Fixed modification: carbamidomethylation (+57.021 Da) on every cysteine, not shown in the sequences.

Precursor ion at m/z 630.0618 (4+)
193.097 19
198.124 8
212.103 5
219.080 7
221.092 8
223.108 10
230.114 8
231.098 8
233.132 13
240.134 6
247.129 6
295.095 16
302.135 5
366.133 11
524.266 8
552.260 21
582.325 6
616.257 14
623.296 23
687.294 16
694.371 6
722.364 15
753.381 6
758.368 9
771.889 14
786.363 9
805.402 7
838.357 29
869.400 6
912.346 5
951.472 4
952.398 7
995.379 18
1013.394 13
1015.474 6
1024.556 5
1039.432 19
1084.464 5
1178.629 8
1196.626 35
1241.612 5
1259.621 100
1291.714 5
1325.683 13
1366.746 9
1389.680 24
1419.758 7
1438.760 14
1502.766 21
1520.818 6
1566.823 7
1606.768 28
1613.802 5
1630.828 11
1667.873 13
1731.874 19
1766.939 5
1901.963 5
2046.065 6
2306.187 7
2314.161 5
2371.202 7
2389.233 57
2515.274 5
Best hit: MLM[+31.9898]AHAVTQLANRTPGKEAVAM[+15.9949]E [25%]; alternatively M[+31.9898]LMAHAVTQLANRTPGKEAVAM[+15.9949]E [10%]
Measured neutral mass: 2516.218 Da
Peaks accounted for (best match):
193.097 19 unassigned
198.124 8 unassigned
212.103 5 unassigned
219.080 7 unassigned
221.092 8 unassigned
223.108 10 unassigned
230.114 8 unassigned
231.098 8 y2-CH4SO+
233.132 13 unassigned
240.134 6 unassigned
247.129 6 unassigned
295.095 16 y2+
302.135 5 y3-CH4SO+
366.133 11 y3+
524.266 8 b14+++
552.260 21 unassigned
582.325 6 int(PGKEAV)
616.257 14 b5+
623.296 23 unassigned
687.294 16 b6+
694.371 6 unassigned
722.364 15 unassigned
753.381 6 unassigned
758.368 9 y21+++
771.889 14 unassigned
786.363 9 b7+
805.402 7 unassigned
838.357 29 unassigned
869.400 6 b8-H2O+
912.346 5 unassigned
951.472 4 unassigned
952.398 7 unassigned
995.379 18 unassigned
1013.394 13 unassigned
1015.474 6 b9+
1024.556 5 unassigned
1039.432 19 unassigned
1084.464 5 unassigned
1178.629 8 unassigned
1196.626 35 unassigned
1241.612 5 unassigned
1259.621 100 unassigned
1291.714 5 unassigned
1325.683 13 y13-CH4SO+
1366.746 9 unassigned
1389.680 24 y13+
1419.758 7 unassigned
1438.760 14 y14-CH4SO+
1502.766 21 y14+
1520.818 6 unassigned
1566.823 7 y15-CH4SO+
1606.768 28 unassigned
1613.802 5 y15-NH3+
1630.828 11 y15+
1667.873 13 y16-CH4SO+
1731.874 19 y16+
1766.939 5 y17-CH4SO+
1901.963 5 y18+
2046.065 6 y20-CH4SO+
2306.187 7 b22-CH4SO+
2314.161 5 unassigned
2371.202 7 unassigned
2389.233 57 unassigned
2515.274 5 unassigned

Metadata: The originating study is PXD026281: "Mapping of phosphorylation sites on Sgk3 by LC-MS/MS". Organism: Homo sapiens. Protease for the digest: Glu-C. Data acquired on Q Exactive. Fragment m/z values are singly charged equivalents where a charge could be assigned, and as recorded otherwise.